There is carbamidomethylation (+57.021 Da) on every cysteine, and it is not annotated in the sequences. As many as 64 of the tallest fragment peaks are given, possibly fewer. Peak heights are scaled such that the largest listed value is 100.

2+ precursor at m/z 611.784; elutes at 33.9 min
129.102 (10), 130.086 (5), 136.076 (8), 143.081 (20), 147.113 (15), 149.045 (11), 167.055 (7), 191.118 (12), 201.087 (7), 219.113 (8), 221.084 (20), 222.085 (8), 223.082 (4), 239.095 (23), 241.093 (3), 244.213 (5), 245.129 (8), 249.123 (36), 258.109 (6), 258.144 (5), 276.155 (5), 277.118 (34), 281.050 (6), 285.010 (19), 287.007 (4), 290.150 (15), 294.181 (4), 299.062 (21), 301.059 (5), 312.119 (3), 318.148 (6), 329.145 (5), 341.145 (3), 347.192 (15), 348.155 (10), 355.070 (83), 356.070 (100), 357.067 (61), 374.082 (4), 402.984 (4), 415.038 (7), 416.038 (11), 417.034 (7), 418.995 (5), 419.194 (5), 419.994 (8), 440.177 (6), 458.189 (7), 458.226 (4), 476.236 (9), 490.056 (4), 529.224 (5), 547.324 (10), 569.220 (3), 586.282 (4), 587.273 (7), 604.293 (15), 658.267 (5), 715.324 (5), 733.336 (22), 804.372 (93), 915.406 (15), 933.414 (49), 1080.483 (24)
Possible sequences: {"AAFEAEQEAEK": 0.99}
Modifications: none; Calculated mass: 1221.5513 Da; Explained intensity: 38%; Bonds covered: 9 of 10; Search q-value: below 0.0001; Source protein: Uncharacterized protein (EHI_092080, C4LUX3); Protein positions: 264-274; Order not shown by the fragments: none
Peak annotations:
y7 804.372
y8 933.414
y9 1080.483
y6 733.336
b2 143.081
y5 604.293
y1 147.113
b3 290.150
y8-H2O 915.406
y3 347.192
internal-AFE 348.155
y1-H2O 129.102
y4 476.236
internal-EAEQ 458.189
y5-NH3 587.273
y2 276.155
y1-NH3 130.086
internal-AEQ 329.145
y2-H2O 258.144
b4 419.194
y6-H2O 715.324
y4-H2O 458.226
y5-H2O 586.282

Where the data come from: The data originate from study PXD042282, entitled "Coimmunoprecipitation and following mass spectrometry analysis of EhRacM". This one is from Entamoeba histolytica HM-1:IMSS. The protease here was trypsin. Mass spectrometer used: Orbitrap Fusion Lumos.